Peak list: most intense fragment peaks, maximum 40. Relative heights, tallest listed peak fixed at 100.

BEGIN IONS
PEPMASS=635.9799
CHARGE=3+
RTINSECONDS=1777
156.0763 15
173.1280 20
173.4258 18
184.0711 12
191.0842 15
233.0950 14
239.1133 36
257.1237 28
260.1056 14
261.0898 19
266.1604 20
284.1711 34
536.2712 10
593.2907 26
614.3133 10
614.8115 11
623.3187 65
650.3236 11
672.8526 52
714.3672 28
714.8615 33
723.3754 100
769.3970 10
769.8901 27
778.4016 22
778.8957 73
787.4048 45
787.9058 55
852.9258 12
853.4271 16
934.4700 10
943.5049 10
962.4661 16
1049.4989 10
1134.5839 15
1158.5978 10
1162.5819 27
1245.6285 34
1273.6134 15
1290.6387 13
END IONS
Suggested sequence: GGSMQTVSSQFRENLHK
Assignment confidence: 99%
Chemical formula: C79H128N26O27S; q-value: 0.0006; Observed mass: 1904.918 Da
Annotated peaks: b3-H2O (184.0711) | int. MQ (260.1056) | y2-H2O (266.1604) | y2 (284.1711) | y10-H2O++ (614.3133) | y10-NH3++ (614.8115) | y10++ (623.3187) | y11++ (672.8526) | y12-H2O++ (714.3672) | y12-NH3++ (714.8615) | y12++ (723.3754) | y13-H2O++ (778.4016) | y13-NH3++ (778.8957) | y13++ (787.4048) | y13++ M+1 (787.9058) | y14++ (852.9258) | y14++ M+1 (853.4271) | y7 (943.5049) | y9 (1158.5978) | y10 (1245.6285)

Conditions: Peptides were produced with trypsin as the protease. Instrument = Orbitrap Fusion; fragmentation = HCD.